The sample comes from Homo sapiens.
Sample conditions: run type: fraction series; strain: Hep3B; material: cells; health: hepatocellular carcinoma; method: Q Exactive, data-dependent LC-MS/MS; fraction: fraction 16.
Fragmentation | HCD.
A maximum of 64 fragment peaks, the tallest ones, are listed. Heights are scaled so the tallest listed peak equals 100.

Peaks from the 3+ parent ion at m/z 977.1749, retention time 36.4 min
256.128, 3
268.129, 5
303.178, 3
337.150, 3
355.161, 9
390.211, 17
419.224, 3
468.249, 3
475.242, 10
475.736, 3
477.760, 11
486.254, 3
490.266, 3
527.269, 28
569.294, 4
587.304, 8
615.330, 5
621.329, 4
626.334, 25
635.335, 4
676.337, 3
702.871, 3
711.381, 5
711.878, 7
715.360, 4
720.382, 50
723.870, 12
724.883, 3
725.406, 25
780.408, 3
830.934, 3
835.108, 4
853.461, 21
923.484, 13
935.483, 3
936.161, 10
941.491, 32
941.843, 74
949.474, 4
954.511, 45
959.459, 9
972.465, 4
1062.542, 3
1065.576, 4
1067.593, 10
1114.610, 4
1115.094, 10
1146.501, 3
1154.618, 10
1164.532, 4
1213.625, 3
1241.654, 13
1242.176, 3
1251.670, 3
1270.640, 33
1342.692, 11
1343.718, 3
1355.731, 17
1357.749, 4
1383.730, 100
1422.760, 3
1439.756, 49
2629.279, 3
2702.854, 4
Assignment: (+42.01)-QPIPASSMPQQIGIPTSSLTQVVHSAGR (90%)
Chemical formula: C126H209N37O41S; Calculated monoisotopic mass: 2928.5127 Da; Precursor mass error: -3.4 ppm; Intensity explained: 49%; Bond coverage: 13 of 27; Protein: Serine/threonine-protein kinase WNK1 (WNK1, Q9H4A3); Order not fixed by the main ion series: Q1-P2, I3-I14, A26-R28
What each peak is:
- y3, 303.178
- y4, 390.211
- y5, 527.269
- y6, 626.334
- y7, 725.406
- y8, 853.461
- y9, 954.511
- y9^2+, 477.760
- y10, 1067.593
- y11, 1154.618
- y12, 1241.654
- y12^2+, 621.329
- y13, 1342.692
- y14, 1439.756
- y14^2+, 720.382
- b2, 268.129
- b24^2+, 1270.640
- y11-NH3^2+, 569.294
- y14-H2O^2+, 711.381
- y14-NH3^2+, 711.878
- PAS internal, 256.128
- PTSSL internal, 486.254
- PTSSLT internal, 587.304